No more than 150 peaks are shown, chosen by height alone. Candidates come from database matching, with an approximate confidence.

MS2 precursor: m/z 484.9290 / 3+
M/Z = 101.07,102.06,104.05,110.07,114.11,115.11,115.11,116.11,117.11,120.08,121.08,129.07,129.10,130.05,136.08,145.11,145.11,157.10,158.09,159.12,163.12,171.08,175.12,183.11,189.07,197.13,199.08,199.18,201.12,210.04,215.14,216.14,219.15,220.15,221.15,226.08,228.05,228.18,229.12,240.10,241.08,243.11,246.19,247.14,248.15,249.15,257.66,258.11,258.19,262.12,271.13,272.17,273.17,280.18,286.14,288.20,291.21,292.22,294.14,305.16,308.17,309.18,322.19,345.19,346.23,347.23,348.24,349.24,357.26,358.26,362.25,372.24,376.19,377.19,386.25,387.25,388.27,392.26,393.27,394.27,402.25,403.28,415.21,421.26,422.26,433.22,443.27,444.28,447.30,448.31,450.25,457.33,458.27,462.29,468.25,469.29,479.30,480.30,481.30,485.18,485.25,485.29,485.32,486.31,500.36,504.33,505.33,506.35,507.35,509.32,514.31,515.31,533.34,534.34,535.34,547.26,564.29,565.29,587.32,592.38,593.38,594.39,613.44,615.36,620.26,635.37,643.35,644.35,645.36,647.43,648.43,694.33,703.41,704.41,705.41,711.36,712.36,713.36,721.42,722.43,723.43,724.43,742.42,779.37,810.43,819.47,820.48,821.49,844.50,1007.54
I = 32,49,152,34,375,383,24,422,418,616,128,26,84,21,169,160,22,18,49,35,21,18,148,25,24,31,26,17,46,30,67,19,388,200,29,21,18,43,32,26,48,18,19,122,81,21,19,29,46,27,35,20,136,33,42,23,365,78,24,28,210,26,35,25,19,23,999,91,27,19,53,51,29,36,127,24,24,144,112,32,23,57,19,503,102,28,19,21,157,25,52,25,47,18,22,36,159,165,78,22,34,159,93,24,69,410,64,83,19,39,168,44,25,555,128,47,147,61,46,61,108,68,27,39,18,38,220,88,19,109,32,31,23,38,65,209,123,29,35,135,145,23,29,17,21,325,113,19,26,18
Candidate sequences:
1. (itraq4)-QIQEVFNQFR [99%]
Calculated mass: 1451.7643 Da
Precursor mass error: +0.6 ppm
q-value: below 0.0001
Precursor neutral mass: 1451.765 Da
Order taken from the database: none
Ions assigned:
101.07 Q immonium
102.06 E immonium
114.11 tag reporter
115.11 tag reporter
115.11 tag reporter
116.11 tag reporter
117.11 tag reporter
120.08 F immonium
121.08 F immonium isotope
145.11 tag ion
158.09 y1-17
175.12 y1
273.17 b1
305.16 y2-17
322.19 y2
358.26 a2
376.19 internal EVF
386.25 b2
387.25 b2 isotope
433.22 y3-17
450.25 y3
514.31 b3
515.31 b3 isotope
547.26 y4-17
564.29 y4
565.29 y4 isotope
615.36 a4
643.35 b4
644.35 b4 isotope
645.36 b4 2nd isotope
694.33 y5-17
711.36 y5
712.36 y5 isotope
713.36 y5 2nd isotope
742.42 b5
810.43 y6

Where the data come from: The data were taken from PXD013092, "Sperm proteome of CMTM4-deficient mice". Taxonomy: Mus musculus. Recorded for this sample: material: sperm; itraq mix: Cmtm4 knockout and wild type. Enzyme: trypsin. Recorded on Q Exactive.